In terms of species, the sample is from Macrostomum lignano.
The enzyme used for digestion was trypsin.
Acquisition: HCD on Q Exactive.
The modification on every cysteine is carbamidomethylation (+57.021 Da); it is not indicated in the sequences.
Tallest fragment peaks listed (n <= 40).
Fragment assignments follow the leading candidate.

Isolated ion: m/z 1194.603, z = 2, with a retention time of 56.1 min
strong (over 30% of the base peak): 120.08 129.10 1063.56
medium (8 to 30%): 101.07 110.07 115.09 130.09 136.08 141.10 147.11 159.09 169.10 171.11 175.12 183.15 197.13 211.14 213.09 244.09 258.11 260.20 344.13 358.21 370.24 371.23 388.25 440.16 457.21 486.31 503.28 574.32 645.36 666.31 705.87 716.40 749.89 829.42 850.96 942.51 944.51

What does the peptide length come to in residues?
23 residues in total.

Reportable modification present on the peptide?
No modifications to list.

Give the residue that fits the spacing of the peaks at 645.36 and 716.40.
It works out to 71.04, which fits alanine (A) (residue mass 71.04).

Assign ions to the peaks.
1063.56 is y21^2, 129.10 is y1-H2O, 120.08 is F immonium, 716.40 is y7, 503.28 is y4, 388.25 is y3, 574.32 is y5, 370.24 is y3-H2O, 260.20 is y2, 371.23 is y3-NH3, 147.11 is y1, 101.07 is Q immonium, 141.10 is PA-CO internal, 130.09 is y1-NH3, 258.11 is AAD internal, 666.31 is b13^2, 244.09 is DQ internal, 169.10 is PA internal, 850.96 is y16^2, 944.51 is y9, 645.36 is y6, 213.09 is DP internal

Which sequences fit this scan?
FDPAAADRSDTLALLDAAADQLK
Match confidence: 0.99

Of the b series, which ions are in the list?
b13.

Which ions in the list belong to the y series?
y1, y2, y3, y4, y5, y6, y7, y9, y16 and y21.